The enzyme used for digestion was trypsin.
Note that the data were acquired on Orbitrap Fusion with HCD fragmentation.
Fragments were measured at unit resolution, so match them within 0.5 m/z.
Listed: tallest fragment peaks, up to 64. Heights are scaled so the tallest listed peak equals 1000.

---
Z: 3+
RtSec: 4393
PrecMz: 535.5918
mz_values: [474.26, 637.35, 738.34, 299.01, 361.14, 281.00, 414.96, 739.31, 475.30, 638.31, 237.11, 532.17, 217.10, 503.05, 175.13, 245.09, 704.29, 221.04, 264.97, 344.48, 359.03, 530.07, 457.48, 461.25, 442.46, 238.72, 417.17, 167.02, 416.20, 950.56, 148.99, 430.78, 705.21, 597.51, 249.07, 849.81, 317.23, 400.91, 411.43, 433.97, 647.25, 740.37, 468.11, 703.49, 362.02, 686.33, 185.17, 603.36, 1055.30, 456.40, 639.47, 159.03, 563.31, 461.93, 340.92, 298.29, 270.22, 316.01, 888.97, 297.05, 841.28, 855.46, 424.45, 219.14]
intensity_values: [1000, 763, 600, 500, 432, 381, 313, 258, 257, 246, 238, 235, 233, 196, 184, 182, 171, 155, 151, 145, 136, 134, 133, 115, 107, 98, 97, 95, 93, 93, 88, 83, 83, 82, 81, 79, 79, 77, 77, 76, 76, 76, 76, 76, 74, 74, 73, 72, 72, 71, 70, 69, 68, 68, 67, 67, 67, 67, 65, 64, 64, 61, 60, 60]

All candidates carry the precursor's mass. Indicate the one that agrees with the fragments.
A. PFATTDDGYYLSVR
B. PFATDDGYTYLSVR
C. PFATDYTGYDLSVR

Option B: PFATDDGYTYLSVR. b and y ions that find a matching peak: 8 for A, 11 for B and 7 for C.

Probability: 99%
Fragment matches: 175.13 (y1 +R), 361.14 (y3 +SV), 474.26 (y4 +L), 637.35 (y5 +Y), 738.34 (y6 +T), 245.09 (b2 +PF), 316.01 (b3 +A), 417.17 (b4 +T), 532.17 (b5 +D), 647.25 (b6 +D), 704.29 (b7 +G), 686.33 (b7-H2O), 217.10 (a2), 362.02 (y3 M+1), 475.30 (y4 M+1), 638.31 (y5 M+1), 705.21 (b7 M+1), 739.31 (y6 M+1)